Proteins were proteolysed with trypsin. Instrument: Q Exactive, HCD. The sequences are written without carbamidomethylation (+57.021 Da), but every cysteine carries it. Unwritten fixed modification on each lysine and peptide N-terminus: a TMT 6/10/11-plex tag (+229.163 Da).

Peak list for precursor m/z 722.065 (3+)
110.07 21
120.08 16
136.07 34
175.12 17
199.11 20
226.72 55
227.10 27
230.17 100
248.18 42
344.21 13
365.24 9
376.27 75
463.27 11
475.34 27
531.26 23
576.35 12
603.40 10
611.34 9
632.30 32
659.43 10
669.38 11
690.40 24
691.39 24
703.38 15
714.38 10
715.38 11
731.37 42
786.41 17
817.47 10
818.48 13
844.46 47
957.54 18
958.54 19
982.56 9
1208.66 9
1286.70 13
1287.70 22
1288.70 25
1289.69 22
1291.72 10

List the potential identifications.
EGDTVLLPEYGGTQVK
Probability: 99%
Alternatives: none close

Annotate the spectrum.
136.07: imm. Y; 230.17: cleaved tag; 344.21: y4-NH3++; 376.27: y1+; 475.34: y2+; 531.26: b3+; 603.40: y3+; 632.30: b4+; 703.38: a5+; 731.37: b5+; 817.47: y13++; 818.48: y6+; 844.46: b6+; 957.54: b7+; 958.54: b7+ M+1

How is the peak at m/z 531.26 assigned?
The identity of the m/z 531.26 peak is b3+: the first 3 residues (EGD), charge 1+.

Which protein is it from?
10 kDa chaperonin, mitochondrial (CPN10, P34893), residues 62 to 77 (shared; other genes: 2).